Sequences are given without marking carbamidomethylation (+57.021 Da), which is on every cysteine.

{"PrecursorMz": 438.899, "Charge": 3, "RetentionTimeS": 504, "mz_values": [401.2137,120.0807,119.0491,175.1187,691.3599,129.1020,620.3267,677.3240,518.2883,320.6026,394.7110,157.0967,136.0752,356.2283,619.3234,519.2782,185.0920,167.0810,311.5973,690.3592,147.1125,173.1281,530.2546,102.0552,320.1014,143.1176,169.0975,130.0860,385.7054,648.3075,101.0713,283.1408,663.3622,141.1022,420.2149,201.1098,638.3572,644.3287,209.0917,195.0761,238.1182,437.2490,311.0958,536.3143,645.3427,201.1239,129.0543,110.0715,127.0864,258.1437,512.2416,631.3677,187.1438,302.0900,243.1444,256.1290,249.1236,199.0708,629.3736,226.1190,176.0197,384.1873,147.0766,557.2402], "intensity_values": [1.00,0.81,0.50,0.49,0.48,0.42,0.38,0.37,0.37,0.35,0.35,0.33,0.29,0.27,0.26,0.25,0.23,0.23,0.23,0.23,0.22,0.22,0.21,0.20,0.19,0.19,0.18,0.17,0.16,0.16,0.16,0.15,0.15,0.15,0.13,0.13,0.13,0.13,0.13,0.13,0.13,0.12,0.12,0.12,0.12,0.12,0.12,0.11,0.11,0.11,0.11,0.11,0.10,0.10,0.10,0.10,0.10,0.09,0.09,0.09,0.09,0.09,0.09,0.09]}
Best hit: NKLPGQFEPER
Reliability: 99%
Lower-ranked matches: none
Formula: C58H91N17O18
Calculated mass: 1313.6728 Da
Explained intensity: 32%
Bond coverage: 6 of 10
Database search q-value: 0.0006
From protein: WD40 repeat-containing protein (DDB_G0293070, Q54CB5)
Protein positions: 296-306
Species: Dictyostelium discoideum
Fragment ions:
- Imm-Q, 101.0713
- Imm-E, 102.0552
- Imm-F, 120.0807
- y1, 175.1187
- y3^2, 201.1098
- b2-17, 226.1190
- b2, 243.1444
- int. PGQ, 283.1408
- b3, 356.2283
- y3-17, 384.1873
- y3, 401.2137
- y4-18, 512.2416
- y4, 530.2546
- b6, 638.3572
- y5, 677.3240

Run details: Species listed for the study: Dictyostelium discoideum and Salmonella enterica subsp. enterica serovar Typhimurium str. 14028S. The sample: fraction: gel slice 1. The digest was prepared with trypsin. Mass spectrometer Q Exactive, fragmentation HCD.